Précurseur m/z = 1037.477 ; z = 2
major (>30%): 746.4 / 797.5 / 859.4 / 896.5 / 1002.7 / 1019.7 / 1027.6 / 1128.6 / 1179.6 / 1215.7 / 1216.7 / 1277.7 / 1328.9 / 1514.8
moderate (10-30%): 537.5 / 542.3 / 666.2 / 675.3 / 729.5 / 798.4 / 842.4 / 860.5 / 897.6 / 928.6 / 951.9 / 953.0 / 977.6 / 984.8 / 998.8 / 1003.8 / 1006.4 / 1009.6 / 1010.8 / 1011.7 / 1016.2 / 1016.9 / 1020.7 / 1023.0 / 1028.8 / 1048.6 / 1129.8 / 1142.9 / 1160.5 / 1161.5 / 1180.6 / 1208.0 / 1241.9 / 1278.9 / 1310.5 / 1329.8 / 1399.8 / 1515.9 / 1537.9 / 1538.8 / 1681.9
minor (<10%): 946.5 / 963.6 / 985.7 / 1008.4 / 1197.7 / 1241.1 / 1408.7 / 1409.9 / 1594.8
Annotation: 537.5 y5+, 797.5 y7+, 896.5 y8+, 1027.6 y9+, 1128.6 y10+, 1215.7 y11+, 1328.9 y12+, 1399.8 y13+, 1514.8 y14+, 675.3 b6+, 746.4 b7+, 859.4 b8+, 946.5 b9+, 1277.7 b12+, 1408.7 b13+, 1537.9 b14+, 1594.8 b15+, 1681.9 b16+, 1009.6 y9-H2O+, 542.3 b5-H2O+, 729.5 b7-NH3+, 842.4 b8-NH3+, 928.6 b9-H2O+, 798.4 y7+ 13C, 860.5 b8+ 13C, 897.6 y8+ 13C, 1129.8 y10+ 13C, 1216.7 y11+ 13C, 1278.9 b12+ 13C, 1329.8 y12+ 13C, 1515.9 y14+ 13C, 1538.8 b14+ 13C
Top hit: [Carbamidomethyl]-NSSTIDALSTMVMEGSM[Oxidation]VK
Confidence: good
Elemental formula: C83H144N22O33S3
Calculated mass: 2072.9428 Da
Matched intensity: 61%
Backbone bonds with an ion: 12 of 18
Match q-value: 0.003
Measured neutral mass: 2072.939 Da
Residues whose order the peaks leave open: N1-I5, M17-K19

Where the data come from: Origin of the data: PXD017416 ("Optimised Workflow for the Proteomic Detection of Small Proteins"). The sample derives from Bacillus subtilis subsp. subtilis str. 168. Recorded for this sample: strain: 168 trp+; material: cells (intracellular proteins); extract: Lys-C digest; method: LTQ Orbitrap Elite, CID. Fragmented using CID. Fragment m/z values are accurate only to about 0.5.